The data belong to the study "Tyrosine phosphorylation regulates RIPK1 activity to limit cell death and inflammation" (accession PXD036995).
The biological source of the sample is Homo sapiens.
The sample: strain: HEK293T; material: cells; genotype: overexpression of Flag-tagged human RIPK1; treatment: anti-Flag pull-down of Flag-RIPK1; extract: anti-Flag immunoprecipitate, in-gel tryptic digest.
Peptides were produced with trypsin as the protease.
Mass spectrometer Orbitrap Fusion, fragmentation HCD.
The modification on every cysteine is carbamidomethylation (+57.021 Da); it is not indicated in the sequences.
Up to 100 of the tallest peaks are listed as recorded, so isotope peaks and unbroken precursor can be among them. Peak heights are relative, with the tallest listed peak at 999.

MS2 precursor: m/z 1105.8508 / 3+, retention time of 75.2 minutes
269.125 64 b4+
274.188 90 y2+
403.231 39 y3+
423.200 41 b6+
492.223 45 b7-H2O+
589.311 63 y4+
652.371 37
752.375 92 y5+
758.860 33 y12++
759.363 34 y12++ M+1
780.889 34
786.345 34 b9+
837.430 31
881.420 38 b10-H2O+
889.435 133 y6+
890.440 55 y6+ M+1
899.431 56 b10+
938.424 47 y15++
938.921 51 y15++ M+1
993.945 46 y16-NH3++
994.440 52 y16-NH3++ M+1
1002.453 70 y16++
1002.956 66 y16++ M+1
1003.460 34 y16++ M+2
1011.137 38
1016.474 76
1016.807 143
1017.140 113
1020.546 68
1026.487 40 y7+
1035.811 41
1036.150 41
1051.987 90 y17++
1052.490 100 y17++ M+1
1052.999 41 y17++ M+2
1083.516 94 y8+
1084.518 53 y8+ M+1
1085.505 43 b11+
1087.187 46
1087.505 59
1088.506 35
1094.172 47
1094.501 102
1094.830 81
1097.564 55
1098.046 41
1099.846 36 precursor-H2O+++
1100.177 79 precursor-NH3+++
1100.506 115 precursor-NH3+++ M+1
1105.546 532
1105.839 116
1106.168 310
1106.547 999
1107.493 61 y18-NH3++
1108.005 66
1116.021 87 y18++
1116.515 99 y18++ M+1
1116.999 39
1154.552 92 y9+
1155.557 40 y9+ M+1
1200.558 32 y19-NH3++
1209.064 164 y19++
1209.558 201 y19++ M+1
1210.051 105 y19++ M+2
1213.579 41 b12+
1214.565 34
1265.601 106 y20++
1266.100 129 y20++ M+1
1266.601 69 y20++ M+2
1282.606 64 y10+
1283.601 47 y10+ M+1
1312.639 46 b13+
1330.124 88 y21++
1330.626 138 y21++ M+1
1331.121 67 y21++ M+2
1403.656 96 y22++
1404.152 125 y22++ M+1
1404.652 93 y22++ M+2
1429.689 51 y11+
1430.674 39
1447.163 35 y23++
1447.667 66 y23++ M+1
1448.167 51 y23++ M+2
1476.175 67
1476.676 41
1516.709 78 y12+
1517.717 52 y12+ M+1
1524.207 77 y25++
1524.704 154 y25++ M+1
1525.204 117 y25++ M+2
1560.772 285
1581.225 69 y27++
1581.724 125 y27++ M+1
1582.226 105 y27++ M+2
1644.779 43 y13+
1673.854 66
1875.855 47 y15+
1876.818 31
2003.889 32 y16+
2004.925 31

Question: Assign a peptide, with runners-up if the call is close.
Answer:
1. GPGGPGSFELWQVQCAQSFQAGHHYWEVR	99%

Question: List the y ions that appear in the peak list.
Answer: y2, y3, y4, y5, y6, y7, y8, y9, y10, y11, y12, y13, y15, y16, y17, y18, y19, y20, y21, y22, y23, y25 and y27.